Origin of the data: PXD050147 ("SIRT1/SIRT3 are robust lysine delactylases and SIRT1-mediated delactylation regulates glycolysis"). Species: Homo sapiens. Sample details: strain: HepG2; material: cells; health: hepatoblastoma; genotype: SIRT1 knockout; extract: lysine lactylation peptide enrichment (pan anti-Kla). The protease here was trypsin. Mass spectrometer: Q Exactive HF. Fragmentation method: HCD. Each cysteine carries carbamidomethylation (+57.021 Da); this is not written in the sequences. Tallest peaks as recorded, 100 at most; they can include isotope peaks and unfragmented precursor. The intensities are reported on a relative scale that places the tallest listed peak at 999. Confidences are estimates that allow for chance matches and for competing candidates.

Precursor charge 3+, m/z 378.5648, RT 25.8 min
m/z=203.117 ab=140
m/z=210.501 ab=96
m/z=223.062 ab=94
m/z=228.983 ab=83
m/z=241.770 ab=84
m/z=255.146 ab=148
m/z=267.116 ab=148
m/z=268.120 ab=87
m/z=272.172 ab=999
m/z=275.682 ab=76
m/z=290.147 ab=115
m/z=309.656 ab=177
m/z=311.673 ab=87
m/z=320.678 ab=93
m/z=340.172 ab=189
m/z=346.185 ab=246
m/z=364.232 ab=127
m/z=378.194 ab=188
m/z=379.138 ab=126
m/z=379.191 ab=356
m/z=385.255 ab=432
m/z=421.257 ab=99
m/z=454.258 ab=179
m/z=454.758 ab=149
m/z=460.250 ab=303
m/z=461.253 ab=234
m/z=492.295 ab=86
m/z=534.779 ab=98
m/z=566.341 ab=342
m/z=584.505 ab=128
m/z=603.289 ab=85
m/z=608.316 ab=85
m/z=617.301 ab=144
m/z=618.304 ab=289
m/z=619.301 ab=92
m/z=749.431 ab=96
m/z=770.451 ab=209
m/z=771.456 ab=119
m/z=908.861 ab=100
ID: IIHGAGK(lac)LPR (confidence 0.90)
Elemental formula: C51H88N16O13
Precursor error: +0.8 ppm
Bonds covered: 6 of 9
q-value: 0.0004
Order taken from the database: G6-K7, P9-R10
Fragment ions:
y2-NH3	255.146
y2	272.172
b3	364.232
y3	385.255
b4	421.257
y8++	454.258
y8++ M+1	454.758
b5	492.295
b7	749.431
y7	770.451
y7 M+1	771.456